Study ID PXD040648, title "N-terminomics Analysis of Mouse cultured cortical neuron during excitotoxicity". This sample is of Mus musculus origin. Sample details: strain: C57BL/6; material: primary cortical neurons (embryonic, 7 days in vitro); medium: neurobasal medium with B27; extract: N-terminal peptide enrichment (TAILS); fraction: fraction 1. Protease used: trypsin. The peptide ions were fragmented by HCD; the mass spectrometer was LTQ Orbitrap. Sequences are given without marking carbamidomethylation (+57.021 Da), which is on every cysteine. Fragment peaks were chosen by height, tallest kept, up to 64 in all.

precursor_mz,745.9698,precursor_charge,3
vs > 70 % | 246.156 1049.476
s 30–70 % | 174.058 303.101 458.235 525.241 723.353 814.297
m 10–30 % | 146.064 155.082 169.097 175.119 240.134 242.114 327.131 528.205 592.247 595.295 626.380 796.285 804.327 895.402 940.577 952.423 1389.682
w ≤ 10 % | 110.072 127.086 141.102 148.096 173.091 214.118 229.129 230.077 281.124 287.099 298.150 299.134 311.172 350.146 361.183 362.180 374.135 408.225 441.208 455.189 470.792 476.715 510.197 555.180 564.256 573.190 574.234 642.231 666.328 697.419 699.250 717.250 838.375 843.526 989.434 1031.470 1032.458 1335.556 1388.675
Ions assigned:
m/z 175.119: y1 +R
m/z 246.156: y2 +A
m/z 361.183: y3 +D
m/z 458.235: y4 +P
m/z 595.295: y5 +H
m/z 298.150: y5++
m/z 666.328: y6 +A
m/z 723.353: y7 +G
m/z 362.180: y7++
m/z 838.375: y8 +D
m/z 895.402: y9 +G
m/z 952.423: y10 +G
m/z 476.715: y10++
m/z 1049.476: y11 +P
m/z 525.241: y11++
m/z 1335.556: y15
m/z 174.058: b1 +[Acetyl]-M
m/z 303.101: b2 +E
m/z 374.135: b3 +A
m/z 229.129: y2-NH3
m/z 441.208: y4-NH3
m/z 1031.470: y11-H2O
m/z 1032.458: y11-NH3
m/z 510.197: b5-H2O
m/z 146.064: a1
m/z 127.086: int(PG-CO)
m/z 141.102: int(AP-CO)
m/z 155.082: int(PG)
m/z 169.097: int(AP)
m/z 230.077: int(GGD)
m/z 242.114: int(PGS)
m/z 287.099: int(GGGD)
m/z 299.134: int(PGSG)
m/z 327.131: int(GGDP)
m/z 350.146: int(HPD)
m/z 455.189: int(PGGDGA)
m/z 110.072: immonium H
Rank 1: [Acetyl]-MEAPGSGGGDGGGDPGGDGAHPDAR
Confidence: 0.99
PTMs: acetylation on the N-terminus; Formula: C87H130N30O38S; Error: -0.3 ppm; Intensity explained: 73%; Protein match: Phosphatidylinositol 3,4,5-trisphosphate-dependent Rac exchanger 1 protein (Prex1, Q69ZK0); Residues whose order the peaks leave open: P4-D10, G11-D14